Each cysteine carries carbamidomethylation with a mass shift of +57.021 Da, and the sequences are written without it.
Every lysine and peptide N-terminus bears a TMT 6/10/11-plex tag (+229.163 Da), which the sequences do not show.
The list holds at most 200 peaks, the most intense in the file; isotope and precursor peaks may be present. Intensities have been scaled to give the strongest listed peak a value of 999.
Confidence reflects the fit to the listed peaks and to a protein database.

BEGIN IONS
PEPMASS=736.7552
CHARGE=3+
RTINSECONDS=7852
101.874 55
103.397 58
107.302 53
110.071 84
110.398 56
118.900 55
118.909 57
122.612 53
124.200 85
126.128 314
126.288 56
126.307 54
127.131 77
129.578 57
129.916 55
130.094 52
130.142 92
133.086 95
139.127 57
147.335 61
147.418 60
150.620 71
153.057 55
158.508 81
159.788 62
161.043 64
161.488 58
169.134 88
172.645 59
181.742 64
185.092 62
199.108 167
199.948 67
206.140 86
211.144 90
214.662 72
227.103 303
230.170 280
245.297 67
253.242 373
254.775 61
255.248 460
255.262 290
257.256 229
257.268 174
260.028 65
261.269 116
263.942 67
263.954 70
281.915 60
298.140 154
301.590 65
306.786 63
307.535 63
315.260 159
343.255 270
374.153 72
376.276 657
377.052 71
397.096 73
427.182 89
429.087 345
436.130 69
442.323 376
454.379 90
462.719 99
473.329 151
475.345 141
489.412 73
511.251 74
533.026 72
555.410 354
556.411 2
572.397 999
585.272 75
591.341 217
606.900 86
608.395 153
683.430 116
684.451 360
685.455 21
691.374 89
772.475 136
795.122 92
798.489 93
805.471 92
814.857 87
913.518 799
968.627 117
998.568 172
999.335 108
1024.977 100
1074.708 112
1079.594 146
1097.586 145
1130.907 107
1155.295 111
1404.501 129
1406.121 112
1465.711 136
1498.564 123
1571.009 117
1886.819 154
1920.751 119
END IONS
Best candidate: IVIENDPSLPEAEPVK, very strong, 99%
PTMs: only the fixed ones
Elemental formula: C94[13C]8H168N20[15N]2O31
Theoretical neutral mass: 2207.2455 Da
Backbone bonds with an ion: 11 of 15
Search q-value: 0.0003
Observed mass: 2207.244 Da
Order taken from the database: P7-L9, P10-E11, A12-E13
What each peak is: y3 572.397 | b6 913.518 | y1 376.276 | b2 442.323 | b4 684.451 | b3 555.410 | tag reporter 126.128 | cleaved tag 230.170 | b1 343.255 | y9-17^2 591.341 | y7 998.568 | a1 315.260 | int. PEA 298.140 | b8-18 1079.594 | y2 475.345 | y5 772.475 | y4-18 683.430 | b5 798.489 | tag reporter 130.142 | int. PEAE 427.182 | tag reporter 127.131 | b4 iso1 685.455 | b3 iso1 556.411

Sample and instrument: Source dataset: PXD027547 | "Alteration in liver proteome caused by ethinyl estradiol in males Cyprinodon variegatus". The sample material stems from Cyprinodon variegatus. Sample conditions: run type: fraction series; material: liver; sex: male; TMT mix: 5 ethinyl estradiol 100 ng/L pools and 5 solvent control (DMSO) pools; time: 7 days exposure. Protein digestion was performed with trypsin. Acquired on LTQ Orbitrap Elite.